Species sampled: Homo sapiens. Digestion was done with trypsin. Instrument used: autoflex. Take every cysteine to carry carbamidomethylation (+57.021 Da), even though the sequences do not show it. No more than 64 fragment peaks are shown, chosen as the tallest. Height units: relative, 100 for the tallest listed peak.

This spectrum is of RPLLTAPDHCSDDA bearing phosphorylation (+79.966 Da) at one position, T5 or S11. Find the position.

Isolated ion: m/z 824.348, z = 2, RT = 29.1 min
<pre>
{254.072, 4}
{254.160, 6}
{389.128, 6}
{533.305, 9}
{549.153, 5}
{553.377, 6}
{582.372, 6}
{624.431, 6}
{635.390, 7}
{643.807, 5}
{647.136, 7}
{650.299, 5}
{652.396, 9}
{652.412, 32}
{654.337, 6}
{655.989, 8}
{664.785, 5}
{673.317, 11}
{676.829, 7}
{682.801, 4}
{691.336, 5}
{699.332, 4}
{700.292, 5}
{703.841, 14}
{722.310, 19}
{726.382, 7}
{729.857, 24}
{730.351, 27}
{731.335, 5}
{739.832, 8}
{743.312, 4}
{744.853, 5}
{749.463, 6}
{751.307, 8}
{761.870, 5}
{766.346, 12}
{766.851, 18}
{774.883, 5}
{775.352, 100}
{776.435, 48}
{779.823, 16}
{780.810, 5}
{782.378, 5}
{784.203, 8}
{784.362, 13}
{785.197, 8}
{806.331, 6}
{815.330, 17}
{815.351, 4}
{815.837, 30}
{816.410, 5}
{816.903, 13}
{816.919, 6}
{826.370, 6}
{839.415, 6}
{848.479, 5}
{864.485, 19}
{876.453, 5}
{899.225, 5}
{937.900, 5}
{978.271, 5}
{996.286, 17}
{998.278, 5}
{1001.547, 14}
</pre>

With the modification on S11 there is a fit to b6 at 652.412, b8 at 864.485 and y8 at 996.286; with it on T5 there is not. S11 is the modified position, so the peptide reads RPLLTAPDHCS[Phospho]DDA.

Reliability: 99%
Ions assigned:
775.352	p-H3PO4++
652.412	b6
815.837	p-NH3++
864.485	b8
722.310	b12++
996.286	y8
815.330	p-H2O++
779.823	b13++
1001.547	b9
673.317	b12-H3PO4++
784.203	y6
635.390	b6-NH3
647.136	y5
749.463	b7
254.160	b2
389.128	y4-H3PO4
899.225	y7
664.785	b11++
549.153	y5-H3PO4
978.271	y8-H2O